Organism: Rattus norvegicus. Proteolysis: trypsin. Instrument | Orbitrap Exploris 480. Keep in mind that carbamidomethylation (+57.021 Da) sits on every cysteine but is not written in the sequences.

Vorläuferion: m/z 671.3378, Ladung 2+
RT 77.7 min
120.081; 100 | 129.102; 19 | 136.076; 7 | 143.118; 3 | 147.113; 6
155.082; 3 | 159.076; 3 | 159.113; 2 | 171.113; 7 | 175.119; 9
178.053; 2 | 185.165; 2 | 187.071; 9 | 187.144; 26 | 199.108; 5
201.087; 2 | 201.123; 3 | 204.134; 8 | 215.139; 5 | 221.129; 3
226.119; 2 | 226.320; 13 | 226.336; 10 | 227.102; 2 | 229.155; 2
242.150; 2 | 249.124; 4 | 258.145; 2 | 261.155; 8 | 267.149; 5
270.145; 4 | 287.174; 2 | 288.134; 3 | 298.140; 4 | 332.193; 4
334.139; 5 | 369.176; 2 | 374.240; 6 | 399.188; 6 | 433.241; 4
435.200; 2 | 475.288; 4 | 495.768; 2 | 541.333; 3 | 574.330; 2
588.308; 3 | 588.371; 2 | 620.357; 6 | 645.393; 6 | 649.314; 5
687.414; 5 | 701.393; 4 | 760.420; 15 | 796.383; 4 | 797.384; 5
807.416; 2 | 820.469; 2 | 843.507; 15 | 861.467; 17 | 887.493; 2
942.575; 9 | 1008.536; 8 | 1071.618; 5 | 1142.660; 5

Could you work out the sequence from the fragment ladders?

Precursor: m/z 671.3378; charge: 2+; neutral mass: 1340.661 Da.

The y series is read from the C-terminus and starts from water plus a proton (19.018):
y1 147.113: +128.095 = K
y2 204.134: +57.021 = G
y3 261.155: +57.021 = G
y4 374.240: +113.085 = L/I
y5 475.288: +101.048 = T
y6 588.371: +113.083 = L/I
y7 645.393: +57.022 = G
y8 760.420: +115.027 = tentatively D
y9 861.467: +101.047 = T
y10 1008.536: +147.069 = F
Difference between MH+ and the last y ion: 333.13 = a mass that would fit F + W, or M(+15.99) + W

Reading the b ions from the N-terminus, with a proton (1.007) as the start:
b? 187.071: +186.064 = a mass that would fit W, or A + D, or E + G
b? 334.139: +147.068 = F

The steps fix [gap 186.064]FFT[gap 115.027]GLTLGGK, where a mass stands for residues that they leave open. I and L are not distinguished.

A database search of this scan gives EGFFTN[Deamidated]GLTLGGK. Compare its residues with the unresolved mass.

EG accounts for the 186.064 gap (calc. 186.064).
N[Deamidated] accounts for the 115.027 gap (calc. 115.027).
The peptide's calculated mass is 1340.661 Da.

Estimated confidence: almost certain, 99%
Peak annotations: immonium F = 120.081 | y1-H2O = 129.102 | int(GL-CO) = 143.118 | y1 = 147.113 | a2 = 159.076 | int(GL) = 171.113 | b2 = 187.071 | int(LT-CO) = 187.144 | y2 = 204.134 | int(LT) = 215.139 | int(FT-CO) = 221.129 | int(FT) = 249.124 | y3 = 261.155 | b3 = 334.139 | y4 = 374.240 | y5 = 475.288 | y10-H2O²⁺ = 495.768 | y6 = 588.371 | y7 = 645.393 | y8 = 760.420 | y9 = 861.467 | y10 = 1008.536